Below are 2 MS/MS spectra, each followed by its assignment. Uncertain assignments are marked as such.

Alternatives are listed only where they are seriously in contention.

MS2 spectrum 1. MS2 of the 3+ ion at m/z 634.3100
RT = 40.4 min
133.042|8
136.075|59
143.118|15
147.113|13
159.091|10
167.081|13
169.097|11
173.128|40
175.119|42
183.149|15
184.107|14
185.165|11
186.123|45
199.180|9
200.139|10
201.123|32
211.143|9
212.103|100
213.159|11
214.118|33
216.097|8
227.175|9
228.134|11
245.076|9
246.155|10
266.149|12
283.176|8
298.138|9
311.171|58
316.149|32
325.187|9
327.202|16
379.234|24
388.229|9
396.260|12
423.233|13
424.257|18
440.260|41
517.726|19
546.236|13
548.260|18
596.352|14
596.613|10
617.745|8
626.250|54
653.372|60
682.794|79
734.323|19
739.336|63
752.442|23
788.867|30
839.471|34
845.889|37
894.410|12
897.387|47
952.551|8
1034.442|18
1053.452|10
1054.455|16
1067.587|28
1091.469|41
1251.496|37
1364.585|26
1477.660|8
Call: IPNVILC(cam)GHYE(cam)C(cam)GGVR
Probability correct: 0.90
Explained peaks: [(133.042, "Imm-C(cam)"), (136.075, "Imm-Y"), (175.119, "y(1)+"), (183.149, "a(2)+"), (184.107, "int PN-CO"), (185.165, "int VI-CO"), (186.123, "int NV-CO"), (199.180, "int IL-CO"), (211.143, "b(2)+"), (212.103, "int PN"), (213.159, "int VI"), (214.118, "int NV"), (227.175, "int IL"), (311.171, "int PNV"), (325.187, "b(3)+"), (327.202, "int NVI"), (388.229, "y(4)+"), (396.260, "a(4)+"), (424.257, "b(4)+"), (517.726, "y(8)++"), (546.236, "y(9)++"), (548.260, "y(5)+"), (596.613, "y(15)+++"), (617.745, "y(10)-NH3++"), (626.250, "y(10)++"), (682.794, "y(11)++"), (734.323, "y(6)+"), (739.336, "y(12)++"), (788.867, "y(13)++"), (845.889, "y(14)++"), (894.410, "y(15)++"), (897.387, "y(7)+"), (1034.442, "y(8)+"), (1091.469, "y(9)+"), (1251.496, "y(10)+"), (1364.585, "y(11)+"), (1477.660, "y(12)+")]

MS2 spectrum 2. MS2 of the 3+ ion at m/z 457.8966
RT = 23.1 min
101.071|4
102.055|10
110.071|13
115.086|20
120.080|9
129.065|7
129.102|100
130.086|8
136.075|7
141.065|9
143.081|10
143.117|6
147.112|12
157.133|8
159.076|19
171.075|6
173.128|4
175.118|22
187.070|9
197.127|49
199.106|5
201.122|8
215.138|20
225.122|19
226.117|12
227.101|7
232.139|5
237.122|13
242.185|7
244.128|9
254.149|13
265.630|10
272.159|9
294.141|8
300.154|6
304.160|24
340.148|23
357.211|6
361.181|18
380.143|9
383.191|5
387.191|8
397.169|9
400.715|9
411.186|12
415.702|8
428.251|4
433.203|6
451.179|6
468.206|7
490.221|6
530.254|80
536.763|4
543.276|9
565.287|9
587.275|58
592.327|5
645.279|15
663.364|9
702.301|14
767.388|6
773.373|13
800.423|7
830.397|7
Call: (cam)-ELDAIKDPEER
Probability correct: 0.35
Lower-ranked matches: E(cam)LDAIKDPEER 0.25; ELDAIKDPEE(cam)R 0.05; ELDAIKDPE(cam)ER 0.05
These differ only in where the modification sits.
Explained peaks under the best match: [(102.055, "Imm-E"), (159.076, "a(1)+"), (175.118, "y(1)+"), (187.070, "b(1)+"), (265.630, "y(4)++"), (272.159, "a(2)+"), (300.154, "b(2)+"), (304.160, "y(2)+"), (357.211, "int IKD"), (387.191, "y(6)++"), (397.169, "b(3)-H2O+"), (428.251, "int DAIK"), (433.203, "y(3)+"), (468.206, "b(4)-H2O+"), (530.254, "y(4)+"), (536.763, "y(9)++"), (645.279, "y(5)+"), (773.373, "y(6)+")]

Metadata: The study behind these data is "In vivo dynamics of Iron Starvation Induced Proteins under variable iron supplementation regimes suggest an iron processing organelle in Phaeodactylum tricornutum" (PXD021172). Species of origin: Phaeodactylum tricornutum. Protein cleavage by trypsin. Recorded on Q Exactive Plus.